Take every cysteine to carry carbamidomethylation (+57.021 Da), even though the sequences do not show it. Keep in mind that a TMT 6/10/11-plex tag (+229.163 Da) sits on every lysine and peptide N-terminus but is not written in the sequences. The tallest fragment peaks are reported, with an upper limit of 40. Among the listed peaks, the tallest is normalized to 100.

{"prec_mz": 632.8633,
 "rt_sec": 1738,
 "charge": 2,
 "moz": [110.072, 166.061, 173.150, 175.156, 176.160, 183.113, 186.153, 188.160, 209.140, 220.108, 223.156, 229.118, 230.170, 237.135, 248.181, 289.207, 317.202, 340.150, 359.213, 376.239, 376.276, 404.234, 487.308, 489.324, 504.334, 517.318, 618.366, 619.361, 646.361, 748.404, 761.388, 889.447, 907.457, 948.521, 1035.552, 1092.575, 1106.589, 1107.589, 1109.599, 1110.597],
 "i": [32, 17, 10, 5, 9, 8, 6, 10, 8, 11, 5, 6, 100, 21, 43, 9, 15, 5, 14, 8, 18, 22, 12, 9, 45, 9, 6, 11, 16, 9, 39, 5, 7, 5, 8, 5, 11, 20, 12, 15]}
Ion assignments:
| m/z | ion |
|---|---|
| 376.276 | y1+ +K |
| 504.334 | y2+ +Q |
| 619.361 | y3+ +D |
| 748.404 | y4+ +E |
| 948.521 | y6+ +SL |
| 317.202 | b1+ +S |
| 404.234 | b2+ +S |
| 517.318 | b3+ +L |
| 646.361 | b4+ +E |
| 761.388 | b5+ +D |
| 889.447 | b6+ +Q |
| 487.308 | y2-NH3+ |
| 289.207 | a1+ |
| 376.239 | a2+ |
| 489.324 | a3+ |
| 618.366 | a4+ |
| 230.170 | tag ion |
Leading candidate: SSLEDQK - near certain, 99%
Mods: only the fixed ones | Calculated mass: 1263.7076 Da | Mass error: +3.5 ppm | Intensity explained: 54% | Bonds covered: 6 of 6 | Stretches of unproven order: none

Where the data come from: Species sampled: Plasmodium falciparum. Conditions of this sample: run type: fraction series; material: live cells; treatment: SC83288 dose series and vehicle (DMSO); thermal challenge temperature: 37 °C; TMT channels: 10-point SC83288 concentration range and DMSO; fraction: 8. Cleaved with trypsin. Setup: Q Exactive, HCD.